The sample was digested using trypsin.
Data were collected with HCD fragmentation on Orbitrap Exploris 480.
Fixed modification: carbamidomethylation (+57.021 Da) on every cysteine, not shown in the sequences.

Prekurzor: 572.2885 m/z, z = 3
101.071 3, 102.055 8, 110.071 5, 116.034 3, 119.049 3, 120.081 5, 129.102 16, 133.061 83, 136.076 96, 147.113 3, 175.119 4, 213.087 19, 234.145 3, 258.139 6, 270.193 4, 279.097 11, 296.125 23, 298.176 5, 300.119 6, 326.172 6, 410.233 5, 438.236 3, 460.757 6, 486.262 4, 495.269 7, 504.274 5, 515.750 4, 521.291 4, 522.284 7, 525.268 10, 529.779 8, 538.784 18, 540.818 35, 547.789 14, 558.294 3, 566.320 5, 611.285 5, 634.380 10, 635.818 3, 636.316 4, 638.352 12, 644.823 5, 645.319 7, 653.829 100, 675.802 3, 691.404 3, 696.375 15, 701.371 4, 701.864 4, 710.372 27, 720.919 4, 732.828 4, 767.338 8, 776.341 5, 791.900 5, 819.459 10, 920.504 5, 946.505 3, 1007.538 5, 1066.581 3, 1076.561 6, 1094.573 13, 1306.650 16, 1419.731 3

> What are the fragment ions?
y1 +N: 133.061
y2 +Y: 296.125
b2 +LR: 270.193
b4 +HN: 521.291
b5 +I: 634.380
b6 +G: 691.404
b7 +Q: 819.459
b7^2: 410.233
b8 +T: 920.504
b8^2: 460.757
b9 +S: 1007.538
b9^2: 504.274
b10 +S: 1094.573
b10^2: 547.789
b12 +PD: 1306.650
b12^2: 653.829
b13 +I: 1419.731
b13^2: 710.372
b14^2 +Y: 791.900
y1-17: 116.034
y2-17: 279.097
b9-18^2: 495.269
b10-18: 1076.561
b10-18^2: 538.784
b12-18^2: 644.823
b12-17^2: 645.319
b13-18^2: 701.371
b13-17^2: 701.864
a10: 1066.581
PD internal: 213.087
SPD internal: 300.119
PDI internal: 326.172
imm. Q: 101.071
imm. H: 110.071
imm. Y: 136.076

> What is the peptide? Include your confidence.
LRHNIGQTSSPDIYN (high, 99%)

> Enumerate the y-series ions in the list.
y1 and y2.

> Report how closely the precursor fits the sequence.
Calculated m/z 572.2884 implies an error of +0.1 ppm.

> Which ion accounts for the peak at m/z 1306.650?
m/z 1306.650 = b12; the first 12 residues (LRHNIGQTSSPD), charge 1+.